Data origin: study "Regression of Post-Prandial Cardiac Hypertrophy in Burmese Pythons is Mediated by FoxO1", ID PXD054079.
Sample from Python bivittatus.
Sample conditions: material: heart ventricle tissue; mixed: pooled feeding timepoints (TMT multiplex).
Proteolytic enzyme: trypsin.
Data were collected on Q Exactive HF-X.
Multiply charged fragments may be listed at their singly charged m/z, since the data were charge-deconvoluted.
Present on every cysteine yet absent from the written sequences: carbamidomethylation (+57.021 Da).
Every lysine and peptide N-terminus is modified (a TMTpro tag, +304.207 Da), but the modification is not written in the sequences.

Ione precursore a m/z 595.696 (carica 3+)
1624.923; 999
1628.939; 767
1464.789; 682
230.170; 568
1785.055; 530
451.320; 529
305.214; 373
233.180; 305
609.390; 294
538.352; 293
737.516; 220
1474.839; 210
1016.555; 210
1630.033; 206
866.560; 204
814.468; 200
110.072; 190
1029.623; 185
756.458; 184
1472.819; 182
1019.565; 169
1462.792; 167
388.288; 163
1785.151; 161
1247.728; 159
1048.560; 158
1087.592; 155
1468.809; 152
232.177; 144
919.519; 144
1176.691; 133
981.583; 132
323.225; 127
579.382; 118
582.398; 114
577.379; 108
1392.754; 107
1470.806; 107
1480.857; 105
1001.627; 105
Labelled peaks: 451.320 y1 +K; 538.352 y2 +S; 609.390 y3 +A; 756.458 y4 +F; 919.519 y5 +Y; 1048.560 y6 +E; 737.516 b1 +K; 866.560 b2 +E; 1029.623 b3 +Y; 1176.691 b4 +F; 1247.728 b5 +A; 1001.627 a3; 305.214 intact tag
Peptide call: KEYFASK
Estimated confidence: very strong, 99%
Mods: only the fixed ones
Calculated monoisotopic mass: 1784.0654 Da
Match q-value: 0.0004
Protein: Inactive dual specificity phosphatase 27 (DUSP27, A0A9F3W1S3)
Taxon: Python bivittatus
Stretches of unproven order: none